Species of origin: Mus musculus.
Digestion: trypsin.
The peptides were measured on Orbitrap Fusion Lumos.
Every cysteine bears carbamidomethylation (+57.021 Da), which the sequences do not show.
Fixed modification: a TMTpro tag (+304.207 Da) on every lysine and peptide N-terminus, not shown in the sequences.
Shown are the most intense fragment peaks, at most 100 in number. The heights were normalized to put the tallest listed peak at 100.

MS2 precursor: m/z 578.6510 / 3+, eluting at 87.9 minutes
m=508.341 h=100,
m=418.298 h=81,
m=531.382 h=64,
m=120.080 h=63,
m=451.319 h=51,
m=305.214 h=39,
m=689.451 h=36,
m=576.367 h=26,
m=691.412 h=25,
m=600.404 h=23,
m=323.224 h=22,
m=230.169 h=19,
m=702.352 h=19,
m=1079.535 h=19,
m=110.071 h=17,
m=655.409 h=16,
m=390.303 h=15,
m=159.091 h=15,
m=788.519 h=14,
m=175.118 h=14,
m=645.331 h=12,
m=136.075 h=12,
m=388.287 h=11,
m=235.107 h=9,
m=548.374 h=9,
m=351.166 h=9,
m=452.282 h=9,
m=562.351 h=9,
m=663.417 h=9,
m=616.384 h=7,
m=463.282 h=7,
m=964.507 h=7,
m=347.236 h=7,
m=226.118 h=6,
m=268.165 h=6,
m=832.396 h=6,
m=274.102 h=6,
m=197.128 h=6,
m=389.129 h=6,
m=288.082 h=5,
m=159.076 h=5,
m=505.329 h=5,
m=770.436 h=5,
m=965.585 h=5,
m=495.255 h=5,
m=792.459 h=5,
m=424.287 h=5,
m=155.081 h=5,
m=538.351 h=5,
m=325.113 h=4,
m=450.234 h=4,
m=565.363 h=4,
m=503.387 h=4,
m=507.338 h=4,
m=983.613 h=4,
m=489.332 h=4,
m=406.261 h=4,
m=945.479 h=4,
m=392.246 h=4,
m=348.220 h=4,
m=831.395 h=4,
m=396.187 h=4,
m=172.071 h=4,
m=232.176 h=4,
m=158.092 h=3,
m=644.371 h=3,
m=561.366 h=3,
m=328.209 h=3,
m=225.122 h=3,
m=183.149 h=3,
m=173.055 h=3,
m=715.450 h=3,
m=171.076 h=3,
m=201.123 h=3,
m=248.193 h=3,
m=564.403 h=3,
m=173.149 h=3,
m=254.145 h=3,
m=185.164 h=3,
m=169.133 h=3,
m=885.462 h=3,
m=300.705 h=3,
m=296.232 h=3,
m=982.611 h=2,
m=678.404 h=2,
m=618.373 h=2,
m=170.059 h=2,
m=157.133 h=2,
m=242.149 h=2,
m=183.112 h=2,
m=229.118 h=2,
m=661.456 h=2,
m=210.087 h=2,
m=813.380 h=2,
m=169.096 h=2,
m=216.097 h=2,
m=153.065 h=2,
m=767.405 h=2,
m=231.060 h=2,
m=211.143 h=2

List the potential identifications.
LLCTGDDFGK [0.99]

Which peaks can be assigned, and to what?
451.319 = y1, 508.341 = y2, 655.409 = y3, 328.209 = y3++, 770.436 = y4, 885.462 = y5, 418.298 = b1, 531.382 = b2, 691.412 = b3, 792.459 = b4, 964.507 = b6, 1079.535 = b7, 390.303 = a1, 503.387 = a2, 663.417 = a3, 159.076 = int(TG), 173.055 = int(GD), 231.060 = int(DD), 274.102 = int(TGD), 288.082 = int(GDD), 389.129 = int(TGDD), 120.080 = immonium F, 305.214 = intact tag

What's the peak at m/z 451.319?
m/z 451.319 is labelled y1, which refers to the last residue (K), charge 1+.

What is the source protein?
Echinoderm microtubule-associated protein-like 1 (Eml1, Q05BC3), residues 752 to 761.